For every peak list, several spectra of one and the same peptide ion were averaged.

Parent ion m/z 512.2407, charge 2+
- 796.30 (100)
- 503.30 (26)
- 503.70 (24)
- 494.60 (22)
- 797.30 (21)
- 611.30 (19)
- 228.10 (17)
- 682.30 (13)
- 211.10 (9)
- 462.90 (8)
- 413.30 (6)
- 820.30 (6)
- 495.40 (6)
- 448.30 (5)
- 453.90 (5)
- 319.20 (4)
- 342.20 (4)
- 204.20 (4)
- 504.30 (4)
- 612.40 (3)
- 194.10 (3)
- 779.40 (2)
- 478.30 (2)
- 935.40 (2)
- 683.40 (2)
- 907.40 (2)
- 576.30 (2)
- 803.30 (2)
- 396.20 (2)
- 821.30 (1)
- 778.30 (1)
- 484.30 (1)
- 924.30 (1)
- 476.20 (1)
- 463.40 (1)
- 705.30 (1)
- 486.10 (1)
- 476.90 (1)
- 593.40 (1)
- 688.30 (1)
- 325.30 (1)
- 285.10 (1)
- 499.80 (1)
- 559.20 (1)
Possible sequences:
1) VQNAYEDGK (secure, 99%)
Monoisotopic mass: 1022.4669 Da; Share of listed intensity explained: 76%; Bond coverage: 7 of 8; Protein match: Protein vip1 (vip1, P87216); Location: 199-207; Stretches of unproven order: G8-K9
Fragment ions:
- 204.20: y2
- 211.10: b2-17
- 228.10: b2
- 319.20: y3
- 342.20: b3
- 413.30: b4
- 448.30: y4
- 453.90: y8-18^2
- 462.90: y8^2
- 503.30: prec-18^2
- 576.30: b5
- 611.30: y5
- 612.40: y5 M+1
- 682.30: y6
- 683.40: y6 M+1
- 705.30: b6
- 779.40: y7-17
- 796.30: y7
- 797.30: y7 M+1
- 820.30: b7
- 821.30: b7 M+1

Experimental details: The sample was sourced from Schizosaccharomyces pombe. Dissociation method: CID. The fragment scans are low resolution (about ±0.5 m/z).